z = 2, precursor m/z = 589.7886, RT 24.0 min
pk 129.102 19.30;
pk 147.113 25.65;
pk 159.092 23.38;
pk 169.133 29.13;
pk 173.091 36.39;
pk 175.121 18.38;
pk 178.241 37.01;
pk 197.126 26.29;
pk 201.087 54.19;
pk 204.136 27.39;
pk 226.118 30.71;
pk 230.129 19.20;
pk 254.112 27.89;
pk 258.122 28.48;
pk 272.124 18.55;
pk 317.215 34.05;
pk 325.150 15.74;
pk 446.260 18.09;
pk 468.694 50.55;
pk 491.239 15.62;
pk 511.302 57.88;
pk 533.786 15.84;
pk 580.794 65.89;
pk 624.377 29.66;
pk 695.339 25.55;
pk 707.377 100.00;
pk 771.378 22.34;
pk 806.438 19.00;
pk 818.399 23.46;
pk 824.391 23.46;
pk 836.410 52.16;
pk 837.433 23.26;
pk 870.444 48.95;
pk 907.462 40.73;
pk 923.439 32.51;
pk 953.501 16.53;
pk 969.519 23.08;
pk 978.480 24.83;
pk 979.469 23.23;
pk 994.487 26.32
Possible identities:
#1 EAAAEGGFELGK (99%)
Modified residues: none
Monoisotopic mass: 1177.5615 Da
Share of listed intensity explained: 47%
Backbone bonds with an ion: 8 of 11
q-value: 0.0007
From protein: Uncharacterized protein (I4F81_010057, A0ACC3CC29)
Protein positions: 478-489
Measured neutral mass: 1177.563 Da
Order not fixed by the main ion series: E1-A2, G6-F8
Interpreted peaks: 147.113 (y1); 204.136 (y2); 317.215 (y3); 446.260 (y4); 707.377 (y7); 836.410 (y8); 907.462 (y9); 978.480 (y10); 201.087 (b2); 272.124 (b3); 129.102 (y1-H2O); 818.399 (y8-H2O); 254.112 (b3-H2O); 325.150 (b4-H2O); 173.091 (a2); 580.794 (precursor-H2O^2)

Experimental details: Organism of origin: Pyropia haitanensis. Recorded for this sample: material: thalli; treatment: desiccation to 5% relative water content. Proteins were proteolysed with trypsin. Run on Orbitrap Fusion Lumos, fragmented with HCD.